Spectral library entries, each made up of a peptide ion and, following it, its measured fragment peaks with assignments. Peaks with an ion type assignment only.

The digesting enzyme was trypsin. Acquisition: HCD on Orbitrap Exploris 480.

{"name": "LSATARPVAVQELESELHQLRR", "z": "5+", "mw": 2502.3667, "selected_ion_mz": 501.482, "mz_values": [584.319, 519.797, 640.860, 705.383, 769.412, 867.509, 744.748, 101.072, 102.056, 760.904, 434.259, 575.813, 411.759, 201.124, 575.312, 966.574, 173.129, 696.377, 131.082, 547.824, 258.111, 175.119, 476.281, 483.794, 159.078, 711.062], "intensity_values": [100, 71, 52, 49, 25, 24, 22, 22, 21, 20, 18, 17, 17, 17, 16, 15, 15, 13, 13, 10, 10, 9, 8, 7, 6, 6], "annotation": ["y9^2", "y8^2", "y10^2", "y11^2", "y12^2", "b9", "y19^3", "imm. Q", "imm. E", "y12-NH3^2", "b9^2", "y9-H2O^2+i", "y6^2", "b2", "y9-H2O^2", "b10", "a2", "y11-H2O^2", "SA-CO internal", "b11^2", "QE internal", "y1", "y7^2", "b10^2", "SA internal", "y18^3"]}
Match probability: 99%

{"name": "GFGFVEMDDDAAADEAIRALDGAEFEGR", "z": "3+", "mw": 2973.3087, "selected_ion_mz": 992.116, "mz_values": [1234.044, 1169.531, 1104.003, 1283.601, 765.358, 262.119, 381.193, 177.103, 205.100, 931.460, 767.892, 988.976, 1046.496, 120.082, 767.387, 409.189, 480.262, 1225.036, 860.424, 508.256, 824.911, 232.140, 304.170, 637.303, 1095.482, 361.190, 1385.597], "intensity_values": [100, 73, 64, 59, 51, 42, 38, 34, 34, 34, 30, 28, 28, 27, 27, 24, 21, 20, 19, 18, 17, 9, 9, 8, 7, 7, 7], "annotation": ["b24^2", "b23^2", "y21^2", "y24^2", "y7", "b3", "a4", "a2", "b2", "y18^2", "y14^2+i", "y19^2", "y20^2", "imm. F", "y14^2", "b4", "a5", "b24-H2O^2", "y16^2", "b5", "y15^2", "y2", "GFV internal", "b6", "y21-NH3^2", "y3", "y26^2"]}
Match probability: 99%